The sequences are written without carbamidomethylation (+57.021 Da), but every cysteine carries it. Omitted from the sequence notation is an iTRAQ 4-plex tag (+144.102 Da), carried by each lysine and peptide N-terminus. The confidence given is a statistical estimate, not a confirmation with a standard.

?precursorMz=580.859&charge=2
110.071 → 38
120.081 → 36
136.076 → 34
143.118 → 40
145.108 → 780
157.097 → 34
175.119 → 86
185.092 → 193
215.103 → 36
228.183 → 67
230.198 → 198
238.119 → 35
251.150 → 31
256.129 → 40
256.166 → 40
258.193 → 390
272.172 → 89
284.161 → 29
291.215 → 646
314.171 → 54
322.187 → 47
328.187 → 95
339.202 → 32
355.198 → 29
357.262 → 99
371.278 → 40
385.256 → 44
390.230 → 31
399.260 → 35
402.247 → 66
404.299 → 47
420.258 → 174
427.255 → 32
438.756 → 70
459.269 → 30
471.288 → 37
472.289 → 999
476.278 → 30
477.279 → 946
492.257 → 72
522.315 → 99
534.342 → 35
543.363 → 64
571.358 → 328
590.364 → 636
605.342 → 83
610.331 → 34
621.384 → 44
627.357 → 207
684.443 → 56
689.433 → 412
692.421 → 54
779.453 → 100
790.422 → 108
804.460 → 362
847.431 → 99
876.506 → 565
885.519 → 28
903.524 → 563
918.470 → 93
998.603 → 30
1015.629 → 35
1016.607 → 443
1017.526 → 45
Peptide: IVDVIGEK
Chance of being right: 99%
Formula: C47[13C]6H93N11[15N]2O15; Calculated mass: 1159.7056 Da; Intensity explained: 67%; Bond coverage: 7 of 7; Source protein: cAMP-dependent protein kinase type II-alpha regulatory subunit (Prkar2a, P12367); Position in protein: 270-277; Observed mass: 1159.703 Da; Residues whose order the peaks leave open: none
Assigned peaks: whole tag (145.108), int VD (215.103), a1 (230.198), b1 (258.193), y1 (291.215), int VDV (314.171), int DVI (328.187), b2 (357.262), y2-H2O (402.247), y2 (420.258), int VDVI (427.255), y3-H2O (459.269), b3 (472.289), y3 (477.279), a4 (543.363), b4 (571.358), y4 (590.364), b5 (684.443), y5 (689.433), y6 (804.460), y7-H2O (885.519), y7 (903.524)

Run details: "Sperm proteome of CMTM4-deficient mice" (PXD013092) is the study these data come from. Sample organism: Mus musculus. Recorded for this sample: material: sperm; itraq mix: Cmtm4 knockout and wild type. Digestion of the proteins employed trypsin. What were the spectra measured on? Q Exactive.